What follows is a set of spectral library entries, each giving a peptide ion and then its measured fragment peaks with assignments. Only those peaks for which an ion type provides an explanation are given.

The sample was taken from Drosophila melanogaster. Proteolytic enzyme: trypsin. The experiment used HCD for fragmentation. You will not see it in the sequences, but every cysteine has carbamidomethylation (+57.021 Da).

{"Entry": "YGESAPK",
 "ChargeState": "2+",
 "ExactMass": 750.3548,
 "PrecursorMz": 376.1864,
 "ms2": [[102.0557, 3, "immonium E"], [129.1029, 25, "y1-H2O"], [130.0869, 5, "y1-NH3"], [136.0763, 100, "immonium Y"], [147.1134, 11, "y1"], [187.0723, 3, "internal-GE"], [193.0979, 5, "a2"], [217.0827, 2, "internal-ES"], [221.0929, 8, "b2"], [226.1559, 8, "y2-H2O"], [244.1665, 45, "y2"], [256.0940, 2, "internal-GES-H2O"], [274.1047, 2, "internal-GES"], [315.2035, 4, "y3"], [402.2360, 10, "y4"], [513.2706, 3, "y5-H2O"], [531.2795, 8, "y5"], [570.2905, 3, "y6-H2O"], [588.3011, 48, "y6"]]}
Assignment confidence: 0.99